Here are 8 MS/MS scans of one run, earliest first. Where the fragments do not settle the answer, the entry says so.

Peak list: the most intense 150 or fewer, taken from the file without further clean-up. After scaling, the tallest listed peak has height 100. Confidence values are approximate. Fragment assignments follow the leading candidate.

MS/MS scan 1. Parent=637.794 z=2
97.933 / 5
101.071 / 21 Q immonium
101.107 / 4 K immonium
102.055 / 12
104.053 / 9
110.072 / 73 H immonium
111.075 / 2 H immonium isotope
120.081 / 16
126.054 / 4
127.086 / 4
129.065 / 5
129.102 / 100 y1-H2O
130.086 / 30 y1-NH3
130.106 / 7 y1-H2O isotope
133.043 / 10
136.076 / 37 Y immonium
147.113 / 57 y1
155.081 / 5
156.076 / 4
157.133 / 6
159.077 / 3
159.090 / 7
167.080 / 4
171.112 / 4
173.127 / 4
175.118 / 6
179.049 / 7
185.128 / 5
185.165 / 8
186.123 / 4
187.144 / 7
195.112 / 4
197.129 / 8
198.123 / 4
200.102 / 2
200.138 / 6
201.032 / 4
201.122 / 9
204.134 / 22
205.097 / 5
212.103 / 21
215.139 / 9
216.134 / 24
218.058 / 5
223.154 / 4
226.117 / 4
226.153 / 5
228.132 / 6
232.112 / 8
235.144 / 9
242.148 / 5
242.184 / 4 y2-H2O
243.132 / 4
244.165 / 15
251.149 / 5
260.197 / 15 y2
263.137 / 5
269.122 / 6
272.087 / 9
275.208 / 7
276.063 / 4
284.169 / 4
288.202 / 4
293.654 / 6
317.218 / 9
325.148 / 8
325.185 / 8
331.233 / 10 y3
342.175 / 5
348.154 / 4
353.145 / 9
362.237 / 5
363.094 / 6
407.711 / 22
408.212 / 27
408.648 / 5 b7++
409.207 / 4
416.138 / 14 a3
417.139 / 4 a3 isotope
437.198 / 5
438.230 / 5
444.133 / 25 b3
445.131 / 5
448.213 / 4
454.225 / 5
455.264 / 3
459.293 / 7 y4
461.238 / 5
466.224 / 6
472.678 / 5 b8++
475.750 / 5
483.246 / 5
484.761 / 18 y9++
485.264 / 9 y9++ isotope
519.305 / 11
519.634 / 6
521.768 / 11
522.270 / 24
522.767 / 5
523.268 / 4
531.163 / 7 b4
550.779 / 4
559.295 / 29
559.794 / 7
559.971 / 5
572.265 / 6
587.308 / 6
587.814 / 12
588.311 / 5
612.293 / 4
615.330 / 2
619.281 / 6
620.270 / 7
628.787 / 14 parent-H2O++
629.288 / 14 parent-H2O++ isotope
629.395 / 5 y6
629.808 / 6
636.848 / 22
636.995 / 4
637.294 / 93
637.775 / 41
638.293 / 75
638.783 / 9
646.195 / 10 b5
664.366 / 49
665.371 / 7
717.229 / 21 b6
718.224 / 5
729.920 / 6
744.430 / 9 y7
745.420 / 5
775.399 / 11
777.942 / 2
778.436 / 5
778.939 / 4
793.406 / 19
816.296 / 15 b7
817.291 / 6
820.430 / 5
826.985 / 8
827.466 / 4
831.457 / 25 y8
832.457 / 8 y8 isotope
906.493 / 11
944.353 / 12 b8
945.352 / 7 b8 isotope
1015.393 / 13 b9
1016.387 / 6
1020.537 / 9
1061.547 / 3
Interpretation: C(+39.99)YHSDAVQALK
Match probability: 0.75
Neutral mass: 1273.573 Da

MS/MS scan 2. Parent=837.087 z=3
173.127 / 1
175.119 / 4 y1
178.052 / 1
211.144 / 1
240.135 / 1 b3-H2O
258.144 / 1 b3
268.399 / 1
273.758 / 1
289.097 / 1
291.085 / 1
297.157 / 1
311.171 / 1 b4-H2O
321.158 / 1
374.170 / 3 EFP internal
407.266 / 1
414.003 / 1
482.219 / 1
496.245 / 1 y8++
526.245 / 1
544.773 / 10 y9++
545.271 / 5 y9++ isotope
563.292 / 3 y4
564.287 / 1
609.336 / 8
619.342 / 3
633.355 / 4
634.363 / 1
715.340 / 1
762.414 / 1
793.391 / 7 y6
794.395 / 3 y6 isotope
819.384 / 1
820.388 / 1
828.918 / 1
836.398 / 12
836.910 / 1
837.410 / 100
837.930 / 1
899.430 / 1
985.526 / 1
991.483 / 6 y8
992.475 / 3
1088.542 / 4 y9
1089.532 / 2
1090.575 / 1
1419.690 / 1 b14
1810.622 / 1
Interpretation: AVSAASQALSKEEFPPTTEPYQR as its M+2 isotope
Match probability: 0.90
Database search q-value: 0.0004 | Species: Nematostella vectensis | Neutral mass: 2508.239 Da (M+2 peak)

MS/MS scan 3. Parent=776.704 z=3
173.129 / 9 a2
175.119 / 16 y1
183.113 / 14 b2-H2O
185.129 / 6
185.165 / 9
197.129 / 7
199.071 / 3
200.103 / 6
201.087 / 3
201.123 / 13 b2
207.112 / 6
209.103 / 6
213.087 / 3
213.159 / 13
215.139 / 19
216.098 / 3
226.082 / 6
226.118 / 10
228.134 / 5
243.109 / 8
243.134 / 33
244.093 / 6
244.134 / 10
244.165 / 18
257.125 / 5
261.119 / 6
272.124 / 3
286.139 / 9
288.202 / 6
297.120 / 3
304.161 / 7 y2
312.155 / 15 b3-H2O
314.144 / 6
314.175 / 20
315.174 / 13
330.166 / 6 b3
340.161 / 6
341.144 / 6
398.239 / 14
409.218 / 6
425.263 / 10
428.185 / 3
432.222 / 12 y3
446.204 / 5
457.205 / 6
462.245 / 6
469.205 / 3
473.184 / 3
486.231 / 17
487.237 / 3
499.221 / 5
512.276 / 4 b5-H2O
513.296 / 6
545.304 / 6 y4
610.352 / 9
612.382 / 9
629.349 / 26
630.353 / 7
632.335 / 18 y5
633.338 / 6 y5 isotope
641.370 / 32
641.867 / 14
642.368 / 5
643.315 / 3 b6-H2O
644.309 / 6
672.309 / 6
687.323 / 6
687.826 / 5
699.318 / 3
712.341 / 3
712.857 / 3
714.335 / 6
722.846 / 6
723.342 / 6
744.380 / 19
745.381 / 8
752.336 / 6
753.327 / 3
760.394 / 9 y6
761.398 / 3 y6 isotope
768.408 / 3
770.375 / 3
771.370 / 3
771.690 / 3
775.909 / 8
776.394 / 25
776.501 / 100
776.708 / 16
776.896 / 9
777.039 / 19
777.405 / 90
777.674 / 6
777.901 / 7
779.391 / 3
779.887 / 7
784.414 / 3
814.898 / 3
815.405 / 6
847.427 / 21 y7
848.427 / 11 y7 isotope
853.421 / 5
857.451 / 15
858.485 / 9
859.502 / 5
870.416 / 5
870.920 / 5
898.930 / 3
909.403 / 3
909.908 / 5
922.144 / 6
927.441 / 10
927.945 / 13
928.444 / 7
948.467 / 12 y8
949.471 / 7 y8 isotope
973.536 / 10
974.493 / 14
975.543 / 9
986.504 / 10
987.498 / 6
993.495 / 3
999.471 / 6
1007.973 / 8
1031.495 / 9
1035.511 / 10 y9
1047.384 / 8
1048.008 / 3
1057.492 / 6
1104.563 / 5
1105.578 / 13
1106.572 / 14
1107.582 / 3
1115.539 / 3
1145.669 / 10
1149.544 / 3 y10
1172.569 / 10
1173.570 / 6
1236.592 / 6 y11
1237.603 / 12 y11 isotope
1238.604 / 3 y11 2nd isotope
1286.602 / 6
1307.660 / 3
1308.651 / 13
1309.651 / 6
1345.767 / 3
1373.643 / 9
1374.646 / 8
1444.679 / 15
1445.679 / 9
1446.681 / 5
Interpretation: VTELSMSLNDSNSTSQSLQER as its M+2 isotope
Match probability: 0.98
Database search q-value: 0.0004 | Species: Nematostella vectensis | Neutral mass: 2327.090 Da (M+2 peak)

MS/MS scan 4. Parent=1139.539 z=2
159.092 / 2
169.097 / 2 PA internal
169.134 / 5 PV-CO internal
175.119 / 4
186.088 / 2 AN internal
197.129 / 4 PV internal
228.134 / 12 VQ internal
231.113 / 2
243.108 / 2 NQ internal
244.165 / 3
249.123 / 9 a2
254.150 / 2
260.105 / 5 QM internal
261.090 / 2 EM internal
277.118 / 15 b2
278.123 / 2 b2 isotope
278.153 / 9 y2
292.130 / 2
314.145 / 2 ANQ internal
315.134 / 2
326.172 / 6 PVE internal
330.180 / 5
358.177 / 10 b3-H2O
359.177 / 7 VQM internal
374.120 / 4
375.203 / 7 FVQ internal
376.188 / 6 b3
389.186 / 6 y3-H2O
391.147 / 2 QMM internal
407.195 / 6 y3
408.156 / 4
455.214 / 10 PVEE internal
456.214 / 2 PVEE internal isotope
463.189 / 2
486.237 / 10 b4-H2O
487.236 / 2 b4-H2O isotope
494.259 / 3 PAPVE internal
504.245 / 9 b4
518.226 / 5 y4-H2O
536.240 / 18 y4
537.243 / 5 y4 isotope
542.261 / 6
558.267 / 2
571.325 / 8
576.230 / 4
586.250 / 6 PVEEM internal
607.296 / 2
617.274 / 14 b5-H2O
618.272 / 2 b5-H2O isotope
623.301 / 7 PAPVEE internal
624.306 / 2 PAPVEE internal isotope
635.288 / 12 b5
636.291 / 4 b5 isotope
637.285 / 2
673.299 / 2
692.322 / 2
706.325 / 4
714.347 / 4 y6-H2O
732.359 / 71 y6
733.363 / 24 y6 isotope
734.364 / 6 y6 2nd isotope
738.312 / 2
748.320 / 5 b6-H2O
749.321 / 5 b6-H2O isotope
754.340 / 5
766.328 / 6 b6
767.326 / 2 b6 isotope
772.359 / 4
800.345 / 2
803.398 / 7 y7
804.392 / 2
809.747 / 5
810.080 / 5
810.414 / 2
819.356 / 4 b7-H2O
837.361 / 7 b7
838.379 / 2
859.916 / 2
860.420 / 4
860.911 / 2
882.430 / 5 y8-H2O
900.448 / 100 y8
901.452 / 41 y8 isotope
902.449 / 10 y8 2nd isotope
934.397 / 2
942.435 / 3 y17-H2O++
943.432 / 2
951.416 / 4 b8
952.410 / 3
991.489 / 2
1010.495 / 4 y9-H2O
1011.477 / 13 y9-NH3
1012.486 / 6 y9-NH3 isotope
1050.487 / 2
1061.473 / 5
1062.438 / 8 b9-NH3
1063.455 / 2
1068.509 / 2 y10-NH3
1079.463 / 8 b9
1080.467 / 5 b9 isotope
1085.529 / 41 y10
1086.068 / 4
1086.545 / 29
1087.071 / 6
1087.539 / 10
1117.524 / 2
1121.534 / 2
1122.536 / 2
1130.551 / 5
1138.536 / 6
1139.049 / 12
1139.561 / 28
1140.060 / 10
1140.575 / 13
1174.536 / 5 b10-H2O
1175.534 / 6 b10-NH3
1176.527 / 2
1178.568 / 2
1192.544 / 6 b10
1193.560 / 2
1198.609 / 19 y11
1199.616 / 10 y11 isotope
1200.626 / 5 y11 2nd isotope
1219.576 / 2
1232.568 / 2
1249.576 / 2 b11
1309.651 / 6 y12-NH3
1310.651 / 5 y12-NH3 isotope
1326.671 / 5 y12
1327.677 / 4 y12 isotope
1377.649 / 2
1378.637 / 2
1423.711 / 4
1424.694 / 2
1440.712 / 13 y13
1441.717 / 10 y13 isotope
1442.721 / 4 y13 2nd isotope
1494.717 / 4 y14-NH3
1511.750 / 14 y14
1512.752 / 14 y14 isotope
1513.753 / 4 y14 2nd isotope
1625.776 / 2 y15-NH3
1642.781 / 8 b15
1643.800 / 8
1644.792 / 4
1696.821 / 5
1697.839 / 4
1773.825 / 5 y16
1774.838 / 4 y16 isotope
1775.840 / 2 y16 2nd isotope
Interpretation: EFVQMMANQLGQPAPVEEMK as its M+1 isotope
Match probability: 0.99
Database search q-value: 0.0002 | Species: Nematostella vectensis | Neutral mass: 2277.063 Da (M+1 peak)

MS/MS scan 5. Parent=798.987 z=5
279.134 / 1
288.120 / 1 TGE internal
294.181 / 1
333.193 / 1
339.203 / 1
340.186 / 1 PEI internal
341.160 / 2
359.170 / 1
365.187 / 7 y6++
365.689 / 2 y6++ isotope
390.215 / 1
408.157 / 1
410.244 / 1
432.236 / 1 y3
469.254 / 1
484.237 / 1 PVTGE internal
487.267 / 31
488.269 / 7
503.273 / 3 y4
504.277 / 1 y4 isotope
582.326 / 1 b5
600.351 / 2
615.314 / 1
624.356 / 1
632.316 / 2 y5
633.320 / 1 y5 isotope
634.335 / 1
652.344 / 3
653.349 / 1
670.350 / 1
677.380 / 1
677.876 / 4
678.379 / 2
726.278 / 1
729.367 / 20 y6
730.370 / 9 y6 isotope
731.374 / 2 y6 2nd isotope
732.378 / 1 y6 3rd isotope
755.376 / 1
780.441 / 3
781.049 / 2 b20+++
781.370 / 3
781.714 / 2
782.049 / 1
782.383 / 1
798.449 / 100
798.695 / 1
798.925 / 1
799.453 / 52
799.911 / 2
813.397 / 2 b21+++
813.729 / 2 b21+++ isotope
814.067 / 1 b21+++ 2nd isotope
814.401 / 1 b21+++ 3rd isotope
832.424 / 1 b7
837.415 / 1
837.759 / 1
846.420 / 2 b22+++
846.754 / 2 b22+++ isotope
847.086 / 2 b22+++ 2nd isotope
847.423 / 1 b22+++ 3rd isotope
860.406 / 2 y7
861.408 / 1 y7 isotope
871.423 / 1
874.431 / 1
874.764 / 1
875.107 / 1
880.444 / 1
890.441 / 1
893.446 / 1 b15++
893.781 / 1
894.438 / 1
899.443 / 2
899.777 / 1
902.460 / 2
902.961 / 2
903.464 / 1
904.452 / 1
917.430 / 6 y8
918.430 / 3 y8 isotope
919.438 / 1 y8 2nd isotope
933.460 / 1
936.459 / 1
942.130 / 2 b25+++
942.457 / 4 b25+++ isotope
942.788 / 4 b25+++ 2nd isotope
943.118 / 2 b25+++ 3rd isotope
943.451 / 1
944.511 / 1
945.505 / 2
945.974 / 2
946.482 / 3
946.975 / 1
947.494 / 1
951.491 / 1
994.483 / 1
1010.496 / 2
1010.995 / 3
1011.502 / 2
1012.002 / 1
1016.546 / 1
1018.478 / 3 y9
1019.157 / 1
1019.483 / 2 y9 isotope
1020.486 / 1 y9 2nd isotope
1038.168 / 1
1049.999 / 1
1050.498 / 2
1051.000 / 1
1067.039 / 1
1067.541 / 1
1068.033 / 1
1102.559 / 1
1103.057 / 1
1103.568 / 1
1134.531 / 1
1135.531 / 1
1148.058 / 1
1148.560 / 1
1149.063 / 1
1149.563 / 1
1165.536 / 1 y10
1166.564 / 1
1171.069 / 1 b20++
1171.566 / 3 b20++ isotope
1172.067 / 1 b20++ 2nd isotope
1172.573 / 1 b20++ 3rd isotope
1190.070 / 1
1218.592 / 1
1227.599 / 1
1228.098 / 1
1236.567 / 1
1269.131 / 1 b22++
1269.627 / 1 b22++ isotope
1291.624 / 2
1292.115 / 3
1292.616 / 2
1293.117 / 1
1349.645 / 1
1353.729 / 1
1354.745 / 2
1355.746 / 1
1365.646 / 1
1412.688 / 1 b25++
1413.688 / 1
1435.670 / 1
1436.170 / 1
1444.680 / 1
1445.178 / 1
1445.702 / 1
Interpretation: NKPEISYPTQFEHTIHVGFDPVTGEFTGMPEAWAR as its M+2 isotope
Match probability: 0.99
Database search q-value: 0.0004 | Species: Nematostella vectensis | Neutral mass: 3989.899 Da (M+2 peak)

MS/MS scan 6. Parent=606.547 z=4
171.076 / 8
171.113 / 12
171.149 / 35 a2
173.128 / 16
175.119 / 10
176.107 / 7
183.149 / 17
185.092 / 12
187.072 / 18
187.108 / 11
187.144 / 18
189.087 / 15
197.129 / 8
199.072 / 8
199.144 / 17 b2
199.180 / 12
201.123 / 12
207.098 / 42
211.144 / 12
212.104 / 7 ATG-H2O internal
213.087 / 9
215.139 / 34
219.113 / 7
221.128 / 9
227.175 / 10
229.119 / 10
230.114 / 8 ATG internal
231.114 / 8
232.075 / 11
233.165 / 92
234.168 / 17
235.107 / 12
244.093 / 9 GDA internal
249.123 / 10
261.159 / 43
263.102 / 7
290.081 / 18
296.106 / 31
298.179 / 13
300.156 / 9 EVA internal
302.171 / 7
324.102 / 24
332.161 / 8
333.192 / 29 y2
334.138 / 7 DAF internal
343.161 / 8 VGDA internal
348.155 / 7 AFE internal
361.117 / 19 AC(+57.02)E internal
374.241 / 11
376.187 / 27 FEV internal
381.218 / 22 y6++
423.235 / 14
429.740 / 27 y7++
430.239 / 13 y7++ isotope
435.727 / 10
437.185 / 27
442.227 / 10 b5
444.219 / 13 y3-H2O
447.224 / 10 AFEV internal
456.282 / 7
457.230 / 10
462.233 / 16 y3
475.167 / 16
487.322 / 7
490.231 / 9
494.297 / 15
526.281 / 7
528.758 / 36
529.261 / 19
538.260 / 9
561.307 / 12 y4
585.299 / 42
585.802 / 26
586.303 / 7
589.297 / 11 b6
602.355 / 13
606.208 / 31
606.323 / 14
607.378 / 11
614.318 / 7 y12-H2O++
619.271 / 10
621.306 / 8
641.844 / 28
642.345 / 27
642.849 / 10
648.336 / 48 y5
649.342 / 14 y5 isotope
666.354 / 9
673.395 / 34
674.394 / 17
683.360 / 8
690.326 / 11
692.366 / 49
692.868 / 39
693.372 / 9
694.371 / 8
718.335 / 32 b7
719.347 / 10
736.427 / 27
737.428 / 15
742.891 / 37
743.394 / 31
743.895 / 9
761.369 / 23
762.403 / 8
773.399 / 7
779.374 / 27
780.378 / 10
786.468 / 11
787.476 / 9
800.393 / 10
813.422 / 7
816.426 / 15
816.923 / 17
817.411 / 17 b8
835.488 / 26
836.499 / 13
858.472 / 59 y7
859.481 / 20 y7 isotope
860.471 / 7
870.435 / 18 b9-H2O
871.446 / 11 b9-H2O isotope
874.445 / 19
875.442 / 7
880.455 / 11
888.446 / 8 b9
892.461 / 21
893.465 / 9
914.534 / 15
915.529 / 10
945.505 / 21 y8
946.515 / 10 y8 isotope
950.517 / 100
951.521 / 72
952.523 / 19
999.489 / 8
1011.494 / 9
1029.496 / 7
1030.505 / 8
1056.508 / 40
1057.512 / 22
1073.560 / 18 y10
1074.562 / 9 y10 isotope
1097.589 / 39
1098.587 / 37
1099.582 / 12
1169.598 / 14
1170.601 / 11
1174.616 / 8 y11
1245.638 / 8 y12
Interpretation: VVGDAFEVAC(+57.02)EATGASPLSVEWK as its M+1 isotope
Match probability: 0.99
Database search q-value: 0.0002 | Species: Nematostella vectensis | Neutral mass: 2422.159 Da (M+1 peak)

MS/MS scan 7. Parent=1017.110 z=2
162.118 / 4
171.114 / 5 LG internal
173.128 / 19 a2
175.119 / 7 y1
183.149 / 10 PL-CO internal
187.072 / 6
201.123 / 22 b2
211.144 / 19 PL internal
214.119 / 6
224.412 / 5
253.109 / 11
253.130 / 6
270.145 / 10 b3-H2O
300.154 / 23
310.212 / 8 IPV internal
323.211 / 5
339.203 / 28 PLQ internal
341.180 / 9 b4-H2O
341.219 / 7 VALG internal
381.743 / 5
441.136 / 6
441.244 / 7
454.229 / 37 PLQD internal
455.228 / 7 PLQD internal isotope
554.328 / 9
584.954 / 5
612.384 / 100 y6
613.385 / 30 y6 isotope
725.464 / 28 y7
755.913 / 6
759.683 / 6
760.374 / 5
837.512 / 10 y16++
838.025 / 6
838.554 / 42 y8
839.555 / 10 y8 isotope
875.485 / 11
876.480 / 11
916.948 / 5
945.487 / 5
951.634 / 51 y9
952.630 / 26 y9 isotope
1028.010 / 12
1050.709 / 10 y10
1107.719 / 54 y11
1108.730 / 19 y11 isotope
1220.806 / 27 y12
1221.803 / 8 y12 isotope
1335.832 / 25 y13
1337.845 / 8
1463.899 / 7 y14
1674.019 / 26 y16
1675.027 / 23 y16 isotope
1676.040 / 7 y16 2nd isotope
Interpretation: SLSAPLQDLGVLIIPVALGR as its M+1 isotope
Match probability: 0.99
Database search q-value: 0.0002 | Species: Nematostella vectensis | Neutral mass: 2032.205 Da (M+1 peak)

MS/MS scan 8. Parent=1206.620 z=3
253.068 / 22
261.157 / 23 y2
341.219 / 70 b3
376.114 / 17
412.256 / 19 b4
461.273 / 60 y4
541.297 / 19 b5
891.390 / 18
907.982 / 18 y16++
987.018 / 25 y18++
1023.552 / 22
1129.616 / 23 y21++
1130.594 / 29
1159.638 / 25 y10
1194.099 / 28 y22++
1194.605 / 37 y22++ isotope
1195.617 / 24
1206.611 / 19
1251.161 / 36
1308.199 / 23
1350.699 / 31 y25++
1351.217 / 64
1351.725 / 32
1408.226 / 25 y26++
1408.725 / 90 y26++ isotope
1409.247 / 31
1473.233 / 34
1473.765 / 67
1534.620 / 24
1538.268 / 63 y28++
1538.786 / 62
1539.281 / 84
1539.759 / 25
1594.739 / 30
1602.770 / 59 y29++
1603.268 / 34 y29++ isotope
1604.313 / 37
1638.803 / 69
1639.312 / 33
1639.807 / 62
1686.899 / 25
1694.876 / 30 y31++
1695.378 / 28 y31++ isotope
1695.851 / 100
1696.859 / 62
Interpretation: VQLAEMEDSLLETLASAEGNILENKDLLDSLNK as its M+2 isotope
Match probability: 0.55
Other candidates: VQLAEMEDSLLETLASAEGN(+0.98)ILENKDLLDSLNK as its M+1 isotope (0.30)
The extra dalton could be deamidation or an isotope peak.
Species: Nematostella vectensis | Neutral mass: 3616.838 Da (M+2 peak)

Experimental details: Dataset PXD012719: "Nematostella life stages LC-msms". Sample: Nematostella vectensis. Proteins were proteolysed with trypsin. Instrument = Q Exactive; fragmentation = HCD.